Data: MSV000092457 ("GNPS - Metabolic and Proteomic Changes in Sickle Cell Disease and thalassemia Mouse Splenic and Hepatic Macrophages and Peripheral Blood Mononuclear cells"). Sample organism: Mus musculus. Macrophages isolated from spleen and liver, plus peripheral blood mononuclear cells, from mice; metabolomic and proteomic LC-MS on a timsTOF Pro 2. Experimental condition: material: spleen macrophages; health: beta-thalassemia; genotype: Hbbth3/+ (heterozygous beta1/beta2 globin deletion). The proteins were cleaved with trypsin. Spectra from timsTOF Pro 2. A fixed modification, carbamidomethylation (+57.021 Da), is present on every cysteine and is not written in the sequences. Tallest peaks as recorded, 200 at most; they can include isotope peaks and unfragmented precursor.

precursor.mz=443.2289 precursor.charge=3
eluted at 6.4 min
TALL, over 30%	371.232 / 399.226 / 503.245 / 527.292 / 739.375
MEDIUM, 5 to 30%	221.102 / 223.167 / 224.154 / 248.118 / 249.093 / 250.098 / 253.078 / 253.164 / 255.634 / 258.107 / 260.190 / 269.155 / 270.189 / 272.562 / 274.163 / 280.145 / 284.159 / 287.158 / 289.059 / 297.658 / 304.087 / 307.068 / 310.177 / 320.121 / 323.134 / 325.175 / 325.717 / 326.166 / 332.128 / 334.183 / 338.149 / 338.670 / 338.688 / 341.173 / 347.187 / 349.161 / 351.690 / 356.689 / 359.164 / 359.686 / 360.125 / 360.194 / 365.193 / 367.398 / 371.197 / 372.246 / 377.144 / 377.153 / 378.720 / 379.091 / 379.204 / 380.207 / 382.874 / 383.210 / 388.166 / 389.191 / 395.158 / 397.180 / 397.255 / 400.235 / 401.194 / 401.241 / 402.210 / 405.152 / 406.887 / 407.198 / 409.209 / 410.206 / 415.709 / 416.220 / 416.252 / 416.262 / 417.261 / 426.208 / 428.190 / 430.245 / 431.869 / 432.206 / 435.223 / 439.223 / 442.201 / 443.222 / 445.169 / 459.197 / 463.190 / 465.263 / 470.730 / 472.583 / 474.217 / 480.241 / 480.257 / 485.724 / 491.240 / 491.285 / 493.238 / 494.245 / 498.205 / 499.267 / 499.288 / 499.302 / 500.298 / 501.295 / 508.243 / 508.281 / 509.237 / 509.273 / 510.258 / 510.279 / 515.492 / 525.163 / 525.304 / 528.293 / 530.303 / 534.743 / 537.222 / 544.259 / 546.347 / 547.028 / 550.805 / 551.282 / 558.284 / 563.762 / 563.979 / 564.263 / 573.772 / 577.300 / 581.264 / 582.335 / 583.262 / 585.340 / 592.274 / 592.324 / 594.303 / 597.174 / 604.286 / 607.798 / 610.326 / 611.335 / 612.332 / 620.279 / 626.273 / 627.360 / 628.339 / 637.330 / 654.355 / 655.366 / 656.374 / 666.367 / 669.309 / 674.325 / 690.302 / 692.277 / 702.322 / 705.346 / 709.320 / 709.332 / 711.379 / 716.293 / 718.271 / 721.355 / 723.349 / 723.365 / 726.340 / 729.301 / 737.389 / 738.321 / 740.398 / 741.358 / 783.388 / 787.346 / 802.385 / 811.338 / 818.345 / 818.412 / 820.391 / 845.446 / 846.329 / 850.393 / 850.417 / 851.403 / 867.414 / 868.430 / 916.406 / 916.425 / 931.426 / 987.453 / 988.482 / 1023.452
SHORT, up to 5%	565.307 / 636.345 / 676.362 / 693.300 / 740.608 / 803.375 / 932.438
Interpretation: LREQM[Oxidation]EQHLK
How sure: 0.99
Runners-up: none close
PTMs: oxidation on M5
Calculated monoisotopic mass: 1326.6714 Da
Error: -4.9 ppm
Backbone bonds with an ion: 8 of 9
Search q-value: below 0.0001
Source protein: Medium-chain acyl-CoA ligase ACSF2, mitochondrial (Acsf2, Q8VCW8)
Location: 605-614
Taxon: Mus musculus
Observed mass: 1326.665 Da
Identified fragments:
397.255 → y(3)
525.304 → y(4)
654.355 → y(5)
401.194 → y(6)(2+)
607.798 → y(9)(2+)
270.189 → b(2)
399.226 → b(3)
527.292 → b(4)
674.325 → b(5)
803.375 → b(6)
931.426 → b(7)
534.743 → b(8)(2+)
508.281 → y(4)-17
636.345 → y(5)-18
637.330 → y(5)-17
737.389 → y(6)-64
783.388 → y(6)-18
253.164 → b(2)-17
509.273 → b(4)-18
510.258 → b(4)-17
255.634 → b(4)-17(2+)
610.326 → b(5)-64
739.375 → b(6)-64
371.232 → a(3)
528.293 → b(4) iso1
611.335 → b(5)-64 iso1
932.438 → b(7) iso1